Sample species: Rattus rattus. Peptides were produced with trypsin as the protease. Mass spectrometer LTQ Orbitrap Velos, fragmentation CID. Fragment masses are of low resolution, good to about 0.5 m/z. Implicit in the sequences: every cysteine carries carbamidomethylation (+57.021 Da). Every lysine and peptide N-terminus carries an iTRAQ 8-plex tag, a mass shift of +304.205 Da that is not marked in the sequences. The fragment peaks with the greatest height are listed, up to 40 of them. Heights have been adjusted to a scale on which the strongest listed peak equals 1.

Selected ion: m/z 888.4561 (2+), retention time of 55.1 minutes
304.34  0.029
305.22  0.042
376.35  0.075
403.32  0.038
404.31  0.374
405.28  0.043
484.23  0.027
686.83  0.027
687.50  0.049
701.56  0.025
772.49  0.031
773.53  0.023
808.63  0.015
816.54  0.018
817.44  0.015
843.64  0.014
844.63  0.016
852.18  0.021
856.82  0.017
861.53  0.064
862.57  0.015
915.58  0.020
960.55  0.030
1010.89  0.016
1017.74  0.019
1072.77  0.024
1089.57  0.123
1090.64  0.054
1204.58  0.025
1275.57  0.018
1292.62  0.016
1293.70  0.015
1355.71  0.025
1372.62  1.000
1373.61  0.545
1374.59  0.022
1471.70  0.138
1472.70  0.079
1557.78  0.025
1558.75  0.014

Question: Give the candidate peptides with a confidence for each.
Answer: VPADEVCGCPLVR
Estimated probability: 99%

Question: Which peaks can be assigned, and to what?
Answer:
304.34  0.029 unassigned
305.22  0.042 unassigned
376.35  0.075 a1
403.32  0.038 unassigned
404.31  0.374 b1
405.28  0.043 b1 M+1
484.23  0.027 y4
686.83  0.027 y12 2+
687.50  0.049 b4
701.56  0.025 y6
772.49  0.031 unassigned
773.53  0.023 unassigned
808.63  0.015 unassigned
816.54  0.018 b5
817.44  0.015 unassigned
843.64  0.014 unassigned
844.63  0.016 unassigned
852.18  0.021 unassigned
856.82  0.017 unassigned
861.53  0.064 y7
862.57  0.015 y7 M+1
915.58  0.020 b6
960.55  0.030 y8
1010.89  0.016 unassigned
1017.74  0.019 unassigned
1072.77  0.024 unassigned
1089.57  0.123 y9
1090.64  0.054 y9 M+1
1204.58  0.025 y10
1275.57  0.018 unassigned
1292.62  0.016 b9
1293.70  0.015 b9 M+1
1355.71  0.025 y12-NH3
1372.62  1.000 y12
1373.61  0.545 y12 M+1
1374.59  0.022 unassigned
1471.70  0.138 unassigned
1472.70  0.079 unassigned
1557.78  0.025 unassigned
1558.75  0.014 unassigned